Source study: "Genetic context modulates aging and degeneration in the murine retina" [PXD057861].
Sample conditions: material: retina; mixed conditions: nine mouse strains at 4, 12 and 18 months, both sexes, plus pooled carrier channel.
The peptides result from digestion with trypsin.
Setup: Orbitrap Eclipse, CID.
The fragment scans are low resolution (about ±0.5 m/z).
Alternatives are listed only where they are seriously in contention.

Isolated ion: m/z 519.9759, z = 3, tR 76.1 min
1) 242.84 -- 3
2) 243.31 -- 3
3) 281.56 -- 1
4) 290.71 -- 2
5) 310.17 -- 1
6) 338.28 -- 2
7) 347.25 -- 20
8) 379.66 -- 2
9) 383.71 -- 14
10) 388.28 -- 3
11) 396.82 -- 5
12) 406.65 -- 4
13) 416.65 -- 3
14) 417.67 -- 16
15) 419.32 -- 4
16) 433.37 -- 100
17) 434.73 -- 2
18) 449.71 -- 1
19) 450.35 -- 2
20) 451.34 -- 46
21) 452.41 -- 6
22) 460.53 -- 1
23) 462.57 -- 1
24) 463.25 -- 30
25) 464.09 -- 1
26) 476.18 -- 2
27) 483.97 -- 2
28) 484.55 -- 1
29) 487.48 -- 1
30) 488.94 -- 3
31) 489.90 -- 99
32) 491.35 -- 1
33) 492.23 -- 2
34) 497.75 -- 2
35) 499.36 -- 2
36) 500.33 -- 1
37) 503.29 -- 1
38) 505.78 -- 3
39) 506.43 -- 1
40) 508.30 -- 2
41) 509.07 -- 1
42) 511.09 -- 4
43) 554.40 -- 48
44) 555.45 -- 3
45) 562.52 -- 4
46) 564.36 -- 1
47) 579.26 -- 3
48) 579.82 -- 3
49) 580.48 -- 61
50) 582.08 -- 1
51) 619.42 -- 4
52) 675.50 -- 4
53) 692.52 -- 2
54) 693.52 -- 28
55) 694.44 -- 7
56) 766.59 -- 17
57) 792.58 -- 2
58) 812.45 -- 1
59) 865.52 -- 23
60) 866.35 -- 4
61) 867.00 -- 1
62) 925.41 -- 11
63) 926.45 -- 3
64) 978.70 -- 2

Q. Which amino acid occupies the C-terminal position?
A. Lysine, written K.

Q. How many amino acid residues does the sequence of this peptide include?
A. The peptide is 8 residues long.

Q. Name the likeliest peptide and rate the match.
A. (+304.21)-GEQFVLEK(+304.21) (confidence 99%)

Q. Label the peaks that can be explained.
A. 347.25 y3++, 383.71 b4++, 396.82 y4++, 433.37 b5++ or y1-H2O, 451.34 y1, 452.41 y1 isotope, 463.25 a2, 489.90 b6++, 554.40 b7++, 580.48 y2, 619.42 b3, 675.50 y3-H2O, 693.52 y3, 694.44 y3 isotope, 766.59 b4, 792.58 y4, 865.52 b5, 866.35 b5 isotope, 978.70 b6